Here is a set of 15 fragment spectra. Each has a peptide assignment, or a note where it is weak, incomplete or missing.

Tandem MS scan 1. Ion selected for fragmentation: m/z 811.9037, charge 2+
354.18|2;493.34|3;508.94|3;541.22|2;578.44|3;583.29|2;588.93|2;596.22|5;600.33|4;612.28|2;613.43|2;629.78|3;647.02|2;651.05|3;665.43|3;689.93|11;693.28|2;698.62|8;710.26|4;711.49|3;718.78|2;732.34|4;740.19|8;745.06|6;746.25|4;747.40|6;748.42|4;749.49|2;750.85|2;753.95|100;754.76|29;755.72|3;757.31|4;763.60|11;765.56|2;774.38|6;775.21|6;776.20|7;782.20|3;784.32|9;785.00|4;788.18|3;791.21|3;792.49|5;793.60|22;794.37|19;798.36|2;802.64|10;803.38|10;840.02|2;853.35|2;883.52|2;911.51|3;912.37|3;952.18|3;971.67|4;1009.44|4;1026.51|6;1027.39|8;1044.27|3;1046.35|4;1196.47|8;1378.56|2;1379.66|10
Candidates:
#1 VLVEHGYIDSHQQP picked at isotope +1 0.99
Modified residues: none
Bond coverage: 5 of 13
Taxon: Ceratopteris richardii
Fragment assignments: y3-H2O+ (354.18), y5+ (596.22), b12++ (689.93), y6-H2O+ (693.28), b13++ (753.95), b7+ (798.36), p-H2O++ (802.64), p-NH3++ (803.38), a8+ (883.52), b8+ (911.51), y9-NH3+ (1027.39), b12+ (1378.56)

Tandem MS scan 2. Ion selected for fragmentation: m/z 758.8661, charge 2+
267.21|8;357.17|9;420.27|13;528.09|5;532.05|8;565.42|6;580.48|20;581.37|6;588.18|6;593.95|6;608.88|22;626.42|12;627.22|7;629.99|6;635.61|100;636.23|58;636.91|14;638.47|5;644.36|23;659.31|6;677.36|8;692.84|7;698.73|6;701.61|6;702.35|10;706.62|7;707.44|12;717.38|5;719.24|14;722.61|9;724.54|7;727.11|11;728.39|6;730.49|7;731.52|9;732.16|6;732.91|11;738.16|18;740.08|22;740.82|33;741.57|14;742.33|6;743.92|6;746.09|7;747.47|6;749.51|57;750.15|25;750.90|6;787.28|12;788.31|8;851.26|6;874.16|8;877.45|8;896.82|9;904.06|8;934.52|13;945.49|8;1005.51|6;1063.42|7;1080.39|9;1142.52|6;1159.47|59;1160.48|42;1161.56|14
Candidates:
#1 IDQPGAFHTEWSK picked at isotope +1 0.99
Modified residues: none
Bond coverage: 6 of 12
Taxon: Ceratopteris richardii
Fragment assignments: b3+ (357.17), y3+ (420.27), y10++ (580.48), y11++ (644.36), p-H2O++ (749.51), p-NH3++ (750.15), y6+ (787.28), y7+ (934.52), y8+ (1005.51), y10-NH3+ (1142.52), y10+ (1159.47), y10+ M+1 (1160.48)

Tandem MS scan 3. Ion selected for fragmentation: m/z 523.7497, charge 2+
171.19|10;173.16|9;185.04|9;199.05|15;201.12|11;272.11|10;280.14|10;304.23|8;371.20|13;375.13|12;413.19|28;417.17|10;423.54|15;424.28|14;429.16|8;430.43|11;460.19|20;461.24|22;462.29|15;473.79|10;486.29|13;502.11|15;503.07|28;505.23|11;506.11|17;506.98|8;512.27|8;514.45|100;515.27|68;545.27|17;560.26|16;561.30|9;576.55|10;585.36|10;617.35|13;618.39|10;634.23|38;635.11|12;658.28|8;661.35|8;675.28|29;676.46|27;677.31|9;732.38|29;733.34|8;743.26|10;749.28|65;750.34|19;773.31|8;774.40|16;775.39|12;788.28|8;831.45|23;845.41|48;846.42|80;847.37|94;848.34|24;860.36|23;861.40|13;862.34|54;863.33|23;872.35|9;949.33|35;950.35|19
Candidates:
#1 PSIDMQAER 0.99
Modified residues: none
Bond coverage: 8 of 8
Taxon: Ceratopteris richardii
Fragment assignments: b2+ (185.04), b3-H2O+ (280.14), y2+ (304.23), y3+ (375.13), b4+ (413.19), y4+ (503.07), p-H2O++ (514.45), y5+ (634.23), y5+ M+1 (635.11), b7+ (743.26), y6+ (749.28), y6+ M+1 (750.34), y7+ (862.34), y7+ M+1 (863.33), b8+ (872.35), y8+ (949.33), y8+ M+1 (950.35)

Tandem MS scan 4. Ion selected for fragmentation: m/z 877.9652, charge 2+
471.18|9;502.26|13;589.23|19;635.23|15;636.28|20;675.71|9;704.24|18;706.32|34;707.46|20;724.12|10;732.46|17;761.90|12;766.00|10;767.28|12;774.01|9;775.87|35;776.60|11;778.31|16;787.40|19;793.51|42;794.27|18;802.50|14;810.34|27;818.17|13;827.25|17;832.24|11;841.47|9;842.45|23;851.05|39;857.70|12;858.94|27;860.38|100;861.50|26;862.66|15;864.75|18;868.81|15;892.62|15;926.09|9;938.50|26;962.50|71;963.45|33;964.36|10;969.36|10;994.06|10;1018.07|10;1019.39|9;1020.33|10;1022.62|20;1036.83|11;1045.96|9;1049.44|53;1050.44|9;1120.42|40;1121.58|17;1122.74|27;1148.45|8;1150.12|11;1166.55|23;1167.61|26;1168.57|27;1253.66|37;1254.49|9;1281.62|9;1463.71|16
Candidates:
#1 PPVDLIASPEFSPLSSV 0.90
Modified residues: none
Bond coverage: 7 of 16
Taxon: Ceratopteris richardii
Fragment assignments: y5+ (502.26), y6+ (589.23), b6+ (635.23), b7+ (706.32), b7+ M+1 (707.46), b8+ (793.51), p-H2O++ (868.81), y9+ (962.50), y9+ M+1 (963.45), b10+ (1019.39), y10+ (1049.44), y10+ M+1 (1050.44), y11+ (1120.42), y11+ M+1 (1121.58), b11-H2O+ (1148.45), b11+ (1166.55), b12+ (1253.66), b12+ M+1 (1254.49), b14+ (1463.71)

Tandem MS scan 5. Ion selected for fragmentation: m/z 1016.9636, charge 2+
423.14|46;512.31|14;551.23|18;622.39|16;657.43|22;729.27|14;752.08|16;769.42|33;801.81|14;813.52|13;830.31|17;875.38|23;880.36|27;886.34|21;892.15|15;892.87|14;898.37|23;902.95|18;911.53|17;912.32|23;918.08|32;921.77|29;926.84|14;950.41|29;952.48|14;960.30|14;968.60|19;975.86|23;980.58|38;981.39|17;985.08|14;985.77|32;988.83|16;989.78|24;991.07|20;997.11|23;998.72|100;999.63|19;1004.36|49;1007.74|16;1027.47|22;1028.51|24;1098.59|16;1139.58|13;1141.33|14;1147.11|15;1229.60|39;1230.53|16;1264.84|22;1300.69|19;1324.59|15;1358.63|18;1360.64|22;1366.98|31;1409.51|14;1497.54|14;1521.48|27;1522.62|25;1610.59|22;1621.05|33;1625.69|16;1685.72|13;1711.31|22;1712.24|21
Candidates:
#1 NPSLVYEMAEEM[Oxidation]AQTFR picked at isotope +1 0.95
Modified residues: oxidation on M12
Bond coverage: 11 of 16
Taxon: Ceratopteris richardii
Fragment assignments: y3+ (423.14), y4+ (551.23), y5+ (622.39), b6-NH3+ (657.43), y6+ (769.42), y7-H2O+ (880.36), y7+ (898.37), p-H2O++ (1007.74), y8+ (1027.47), y9+ (1098.59), y10+ (1229.60), y10+ M+1 (1230.53), y11+ (1358.63), y12+ (1521.48), y12+ M+1 (1522.62), y13+ (1621.05)

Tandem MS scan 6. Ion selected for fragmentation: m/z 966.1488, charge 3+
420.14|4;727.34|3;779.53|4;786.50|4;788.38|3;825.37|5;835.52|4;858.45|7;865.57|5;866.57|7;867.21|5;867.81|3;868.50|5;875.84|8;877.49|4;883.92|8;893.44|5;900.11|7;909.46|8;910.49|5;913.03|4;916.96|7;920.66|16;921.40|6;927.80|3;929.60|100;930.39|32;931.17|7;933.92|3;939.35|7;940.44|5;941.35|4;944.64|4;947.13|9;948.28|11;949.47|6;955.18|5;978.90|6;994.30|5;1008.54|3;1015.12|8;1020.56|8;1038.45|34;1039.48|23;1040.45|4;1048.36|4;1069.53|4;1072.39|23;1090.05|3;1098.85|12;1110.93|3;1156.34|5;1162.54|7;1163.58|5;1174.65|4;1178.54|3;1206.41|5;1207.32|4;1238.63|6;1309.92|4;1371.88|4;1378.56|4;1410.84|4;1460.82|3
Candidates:
#1 ALDVGEDPAAVPAQGQTINVNSNDVTATK picked at isotope +1 0.90
Modified residues: none
Bond coverage: 8 of 28
Taxon: Ceratopteris richardii
Fragment assignments: y4+ (420.14), y8+ (835.52), b9+ (868.50), y18-H2O++ (920.66), y18++ (929.60), b10+ (939.35), b10+ M+1 (940.44), b11-H2O+ (1020.56), b11+ (1038.45), b11+ M+1 (1039.48), y10+ (1048.36), y22++ (1098.85), y11+ (1162.54), y11+ M+1 (1163.58), b25++ (1238.63)

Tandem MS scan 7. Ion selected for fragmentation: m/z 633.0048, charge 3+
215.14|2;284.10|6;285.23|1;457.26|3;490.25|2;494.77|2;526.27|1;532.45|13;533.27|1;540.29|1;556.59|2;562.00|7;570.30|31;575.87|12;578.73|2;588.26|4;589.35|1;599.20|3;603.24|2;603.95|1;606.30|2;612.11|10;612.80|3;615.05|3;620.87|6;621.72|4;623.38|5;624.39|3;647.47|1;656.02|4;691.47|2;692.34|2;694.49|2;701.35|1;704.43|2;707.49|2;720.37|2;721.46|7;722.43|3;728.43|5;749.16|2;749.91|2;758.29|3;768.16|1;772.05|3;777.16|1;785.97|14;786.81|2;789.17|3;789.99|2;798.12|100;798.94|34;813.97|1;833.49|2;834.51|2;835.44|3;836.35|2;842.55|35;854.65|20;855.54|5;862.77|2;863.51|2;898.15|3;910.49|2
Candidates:
#1 TSLPDLLHTTLTYQHR picked at isotope +1 0.99
Modified residues: none
Bond coverage: 4 of 15
Fragment assignments: b3-H2O+ (284.10), y13+++ (532.45), y14+++ (570.30), y9++ (578.73), y13++ (798.12), y14++ (854.65), y15++ (898.15)

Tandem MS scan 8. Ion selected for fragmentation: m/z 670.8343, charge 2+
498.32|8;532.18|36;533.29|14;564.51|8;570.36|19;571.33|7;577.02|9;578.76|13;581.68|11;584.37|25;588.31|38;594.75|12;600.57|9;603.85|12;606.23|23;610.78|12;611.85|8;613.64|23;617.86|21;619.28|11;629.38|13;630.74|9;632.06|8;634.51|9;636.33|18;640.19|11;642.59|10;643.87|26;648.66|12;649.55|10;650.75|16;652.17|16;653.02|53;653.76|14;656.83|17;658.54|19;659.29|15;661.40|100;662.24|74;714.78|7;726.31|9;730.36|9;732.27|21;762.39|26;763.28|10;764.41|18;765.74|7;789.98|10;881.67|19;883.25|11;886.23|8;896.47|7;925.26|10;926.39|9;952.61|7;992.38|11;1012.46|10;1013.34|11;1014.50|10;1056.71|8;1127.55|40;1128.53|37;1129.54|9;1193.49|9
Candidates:
#1 LVDSYMNQEIK picked at isotope +1 0.75
#2 NVDSYTIKGTDK 0.25
Another sequence also explains some of the peaks.
Fragment assignments under the best match: y9++ (564.51), p-H2O++ (661.40), y6+ (762.39), y6+ M+1 (763.28), y7+ (925.26), y8+ (1012.46), y9+ (1127.55), b10+ (1193.49)

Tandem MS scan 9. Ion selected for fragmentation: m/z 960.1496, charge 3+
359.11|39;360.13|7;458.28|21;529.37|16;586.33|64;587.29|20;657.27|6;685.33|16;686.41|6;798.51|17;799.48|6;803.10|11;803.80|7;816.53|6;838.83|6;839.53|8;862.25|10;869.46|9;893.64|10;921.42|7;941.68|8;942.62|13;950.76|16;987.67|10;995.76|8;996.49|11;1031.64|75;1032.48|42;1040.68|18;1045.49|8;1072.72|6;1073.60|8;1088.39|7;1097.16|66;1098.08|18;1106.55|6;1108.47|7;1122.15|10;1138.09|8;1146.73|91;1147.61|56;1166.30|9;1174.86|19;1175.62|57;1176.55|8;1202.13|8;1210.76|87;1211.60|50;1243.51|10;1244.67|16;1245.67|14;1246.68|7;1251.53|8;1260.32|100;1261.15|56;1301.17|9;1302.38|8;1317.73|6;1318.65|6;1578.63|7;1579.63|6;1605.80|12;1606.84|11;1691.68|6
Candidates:
#1 YIPSNTFSYYDQVLDTTALVGAVPSR picked at isotope +1 0.90
Modified residues: none
Bond coverage: 11 of 25
Fragment assignments: y3+ (359.11), y3+ M+1 (360.13), y4+ (458.28), y5+ (529.37), y6+ (586.33), y6+ M+1 (587.29), y7+ (685.33), y7+ M+1 (686.41), y8+ (798.51), y8+ M+1 (799.48), y9+ (869.46), b18-H2O++ (1031.64), b18++ (1040.68), a9+ (1045.49), b9+ (1073.60), b19++ (1097.16), b20++ (1146.73), b21-H2O++ (1166.30), b22++ (1210.76), b23++ (1260.32), y24++ (1301.17), b13+ (1578.63), b13+ M+1 (1579.63), b14+ (1691.68)

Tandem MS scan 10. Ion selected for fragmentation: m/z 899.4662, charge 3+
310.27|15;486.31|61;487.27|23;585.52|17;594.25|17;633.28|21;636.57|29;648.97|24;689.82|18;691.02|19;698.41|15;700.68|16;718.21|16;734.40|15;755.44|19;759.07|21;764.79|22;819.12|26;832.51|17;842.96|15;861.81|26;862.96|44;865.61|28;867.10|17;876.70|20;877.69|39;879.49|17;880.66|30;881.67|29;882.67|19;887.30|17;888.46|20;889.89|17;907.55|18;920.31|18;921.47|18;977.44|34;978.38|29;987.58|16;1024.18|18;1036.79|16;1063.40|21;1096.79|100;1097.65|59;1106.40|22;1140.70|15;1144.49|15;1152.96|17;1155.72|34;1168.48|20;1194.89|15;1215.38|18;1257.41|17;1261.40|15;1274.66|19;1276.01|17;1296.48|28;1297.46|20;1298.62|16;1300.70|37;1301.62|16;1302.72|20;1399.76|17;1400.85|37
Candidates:
#1 APEGFFSGLAPILVQTM[Oxidation]GETFPELK picked at isotope +1 0.90
Modified residues: oxidation on M17
Bond coverage: 10 of 24
Taxon: Ceratopteris richardii
Fragment assignments: y4+ (486.31), y4+ M+1 (487.27), b12++ (594.25), y5+ (633.28), y12++ (698.41), b14++ (700.68), b7-H2O+ (718.21), y6+ (734.40), b15++ (764.79), b17-H2O++ (879.49), b17++ or b9-H2O+ (888.46), y8+ (920.31), b10+ (977.44), y19++ (1024.18), y10+ (1168.48), y11+ (1296.48), y11+ M+1 (1297.46), b13+ (1300.70), b13+ M+1 (1301.62), b14+ (1399.76)

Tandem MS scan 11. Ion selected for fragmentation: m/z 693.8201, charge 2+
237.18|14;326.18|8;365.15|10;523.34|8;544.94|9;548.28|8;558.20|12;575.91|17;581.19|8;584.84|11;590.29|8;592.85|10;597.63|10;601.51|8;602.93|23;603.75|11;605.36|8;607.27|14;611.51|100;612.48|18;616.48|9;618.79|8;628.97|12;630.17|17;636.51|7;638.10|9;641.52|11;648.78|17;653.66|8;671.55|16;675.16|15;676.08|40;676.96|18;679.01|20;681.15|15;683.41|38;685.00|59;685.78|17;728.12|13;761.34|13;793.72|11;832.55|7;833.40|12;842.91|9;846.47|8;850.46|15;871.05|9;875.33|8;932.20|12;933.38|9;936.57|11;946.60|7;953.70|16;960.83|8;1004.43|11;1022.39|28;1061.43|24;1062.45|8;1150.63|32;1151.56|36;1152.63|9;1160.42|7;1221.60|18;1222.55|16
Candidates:
#1 DPISSFNNFQAF 0.99
Modified residues: none
Bond coverage: 6 of 11
Taxon: Ceratopteris richardii
Fragment assignments: y2+ (237.18), b3+ (326.18), y3+ (365.15), p-H2O++ (685.00), b7+ (761.34), b8+ (875.33), b9-H2O+ (1004.43), b9+ (1022.39), y9+ (1061.43), y9+ M+1 (1062.45), b10+ (1150.63), b11+ (1221.60), b11+ M+1 (1222.55)

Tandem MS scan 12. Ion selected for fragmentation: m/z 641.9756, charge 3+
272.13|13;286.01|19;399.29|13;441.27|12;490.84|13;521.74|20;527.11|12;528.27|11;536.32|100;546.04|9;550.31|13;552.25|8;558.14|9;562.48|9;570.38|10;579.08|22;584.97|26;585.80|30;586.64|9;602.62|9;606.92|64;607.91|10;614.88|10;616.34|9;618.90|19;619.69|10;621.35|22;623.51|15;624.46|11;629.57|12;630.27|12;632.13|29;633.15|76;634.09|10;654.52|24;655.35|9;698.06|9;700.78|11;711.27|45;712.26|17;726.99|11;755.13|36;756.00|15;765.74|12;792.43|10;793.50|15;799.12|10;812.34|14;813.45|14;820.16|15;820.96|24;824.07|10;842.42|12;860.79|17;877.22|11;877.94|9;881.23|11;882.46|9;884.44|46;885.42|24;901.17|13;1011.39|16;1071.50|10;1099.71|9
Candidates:
#1 YAEDHDLVVGLGMNAYR picked at isotope +1 0.99
Modified residues: none
Bond coverage: 7 of 16
Taxon: Ceratopteris richardii
Fragment assignments: y8++ (441.27), y9++ (490.84), b9++ (521.74), b10++ (550.31), b11++ (606.92), b5+ (616.34), y12++ or y5+ (654.52), b13++ (700.78), y6+ (711.27), y6+ M+1 (712.26), b15++ (793.50), y8+ (881.23)

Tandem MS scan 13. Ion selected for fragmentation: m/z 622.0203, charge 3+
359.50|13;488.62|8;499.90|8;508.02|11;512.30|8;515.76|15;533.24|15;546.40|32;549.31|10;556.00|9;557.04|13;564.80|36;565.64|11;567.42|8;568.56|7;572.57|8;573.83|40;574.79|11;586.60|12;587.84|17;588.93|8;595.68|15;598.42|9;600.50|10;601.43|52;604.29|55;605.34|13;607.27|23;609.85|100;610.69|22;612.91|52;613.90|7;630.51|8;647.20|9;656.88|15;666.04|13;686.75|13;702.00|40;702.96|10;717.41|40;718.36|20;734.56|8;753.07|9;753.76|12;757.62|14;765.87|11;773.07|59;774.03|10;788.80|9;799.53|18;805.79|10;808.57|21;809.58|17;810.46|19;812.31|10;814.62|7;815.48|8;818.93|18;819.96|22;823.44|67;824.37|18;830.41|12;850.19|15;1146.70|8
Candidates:
#1 KITISSNSTTIIADVATK picked at isotope +1 0.90
Modified residues: none
Bond coverage: 6 of 17
Taxon: Ceratopteris richardii
Fragment assignments: y5+ (533.24), b11-H2O++ (564.80), b11++ (573.83), y6+ (604.29), y6+ M+1 (605.34), b13++ (666.04), y7+ (717.41), y7+ M+1 (718.36), b15++ (773.07), b16++ (808.57), b8-NH3+ (814.62), y8+ (830.41), b17-H2O++ (850.19), b11+ (1146.70)

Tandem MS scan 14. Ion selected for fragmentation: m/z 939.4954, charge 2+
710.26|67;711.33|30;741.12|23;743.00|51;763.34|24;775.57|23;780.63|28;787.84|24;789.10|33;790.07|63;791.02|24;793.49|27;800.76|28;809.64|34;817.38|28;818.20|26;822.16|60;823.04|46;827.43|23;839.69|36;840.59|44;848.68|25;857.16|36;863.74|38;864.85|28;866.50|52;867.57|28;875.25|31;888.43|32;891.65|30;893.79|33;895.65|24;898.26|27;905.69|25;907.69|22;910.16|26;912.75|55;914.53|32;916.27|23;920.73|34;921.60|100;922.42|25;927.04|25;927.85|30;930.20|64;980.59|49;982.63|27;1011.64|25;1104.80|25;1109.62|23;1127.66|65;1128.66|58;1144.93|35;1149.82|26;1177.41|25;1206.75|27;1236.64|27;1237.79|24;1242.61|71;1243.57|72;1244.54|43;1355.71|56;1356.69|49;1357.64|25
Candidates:
#1 YAGTEIDFNGVTHVLLK picked at isotope +1 0.50
#2 YAGTEIDFNGVSHLLLK picked at isotope +1 0.40
Another sequence also explains some of the peaks.
Fragment assignments under the best match: y13++ (743.00), y14++ (793.49), y15++ (822.16), y8+ (866.50), y8+ M+1 (867.57), p-H2O++ (930.20), y9+ (980.59), y10-H2O+ (1109.62), y10+ (1127.66), y10+ M+1 (1128.66), y11+ (1242.61), y12+ (1355.71), y12+ M+1 (1356.69)

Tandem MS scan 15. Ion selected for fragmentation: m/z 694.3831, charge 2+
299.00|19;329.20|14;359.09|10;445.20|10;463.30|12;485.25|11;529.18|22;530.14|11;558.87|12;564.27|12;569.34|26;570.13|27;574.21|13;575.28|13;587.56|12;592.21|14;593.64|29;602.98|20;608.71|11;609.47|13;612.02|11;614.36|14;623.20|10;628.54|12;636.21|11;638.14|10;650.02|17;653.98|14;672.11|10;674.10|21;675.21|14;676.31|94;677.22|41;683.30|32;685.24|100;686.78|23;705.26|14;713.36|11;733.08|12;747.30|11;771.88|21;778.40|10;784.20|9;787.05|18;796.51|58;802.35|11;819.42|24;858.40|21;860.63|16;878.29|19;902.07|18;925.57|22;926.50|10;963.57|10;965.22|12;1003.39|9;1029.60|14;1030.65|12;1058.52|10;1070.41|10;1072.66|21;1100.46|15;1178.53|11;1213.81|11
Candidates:
#1 N[Deamidated]SLFELNPIALR 0.95
Modified residues: deamidation on N1
Bond coverage: 6 of 11
Taxon: Ceratopteris richardii
Fragment assignments: b4-H2O+ (445.20), b4+ or y8++ (463.30), a5+ (564.27), y5+ (569.34), b5-H2O+ (574.21), b5+ (592.21), y6+ (683.30), p-H2O++ (685.24), b6+ (705.26), y7+ (796.51), b7-NH3+ (802.35), b7+ (819.42), y8+ (925.57), y8+ M+1 (926.50), b9+ (1029.60), y9+ (1072.66)

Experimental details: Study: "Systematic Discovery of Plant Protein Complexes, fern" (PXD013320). Taxonomy: Ceratopteris richardii. Frozen fronds powdered, extracted in Tris/NaCl/NP40 buffer, fractionated by SEC (BioSep SEC-s4000), SP3 bead digestion with trypsin, C18 desalting, Orbitrap Fusion data-dependent CID, 75 min gradient. Digestion enzyme: trypsin. Data were collected on Orbitrap Fusion. Fragment m/z values are accurate only to about 0.5.